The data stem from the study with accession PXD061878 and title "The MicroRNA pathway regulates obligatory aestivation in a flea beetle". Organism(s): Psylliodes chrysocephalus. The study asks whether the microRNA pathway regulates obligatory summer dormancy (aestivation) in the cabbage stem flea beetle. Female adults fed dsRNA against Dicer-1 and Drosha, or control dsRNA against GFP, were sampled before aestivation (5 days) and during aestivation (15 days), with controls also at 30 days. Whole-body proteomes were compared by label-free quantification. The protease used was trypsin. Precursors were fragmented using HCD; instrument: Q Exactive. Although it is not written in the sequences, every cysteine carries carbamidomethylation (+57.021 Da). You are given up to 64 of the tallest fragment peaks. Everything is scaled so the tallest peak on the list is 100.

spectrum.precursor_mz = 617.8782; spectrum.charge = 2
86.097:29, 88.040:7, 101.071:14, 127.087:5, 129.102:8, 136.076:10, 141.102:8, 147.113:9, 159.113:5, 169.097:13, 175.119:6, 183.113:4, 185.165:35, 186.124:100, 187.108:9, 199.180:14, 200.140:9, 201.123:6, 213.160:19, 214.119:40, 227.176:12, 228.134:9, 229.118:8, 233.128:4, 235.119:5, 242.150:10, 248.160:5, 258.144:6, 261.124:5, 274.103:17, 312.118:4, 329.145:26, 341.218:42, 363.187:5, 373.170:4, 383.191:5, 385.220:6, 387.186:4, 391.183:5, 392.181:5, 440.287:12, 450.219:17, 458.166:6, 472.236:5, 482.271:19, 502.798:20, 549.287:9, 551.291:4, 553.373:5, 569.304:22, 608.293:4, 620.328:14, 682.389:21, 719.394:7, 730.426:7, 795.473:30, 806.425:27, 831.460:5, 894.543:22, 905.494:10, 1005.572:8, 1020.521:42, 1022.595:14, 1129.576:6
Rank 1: VIQVLISPHTK (prob. 99%)
Modified residues: none
Chemical formula: C57H99N15O15
Calculated monoisotopic mass: 1233.7445 Da
Intensity explained: 39%
Bonds covered: 9 of 10
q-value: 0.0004
Order not shown by the fragments: V1-I2
Explained peaks:
147.113	y1+ +K
248.160	y2+ +T
385.220	y3+ +H
482.271	y4+ +P
569.304	y5+ +S
682.389	y6+ +I
795.473	y7+ +L
894.543	y8+ +V
1022.595	y9+ +Q
213.160	b2+ +VI
341.218	b3+ +Q
440.287	b4+ +V
553.373	b5+ +L
129.102	y1-H2O+
551.291	y5-H2O+
1005.572	y9-NH3+
502.798	y9-H2O++
185.165	a2+
86.097	imm(L/I)
101.071	imm(Q)
Probable co-eluting peptide: NVDVSVAVSTDK, 2+, precursor 617.32. Ions: b2+ 214.119, b3+ 329.145, y3+ 363.187, y4+ 450.219, y5+ 549.287, y6+ 620.328, y7+ 719.394, y8+ 806.425, y9+ 905.494, y10+ 1020.521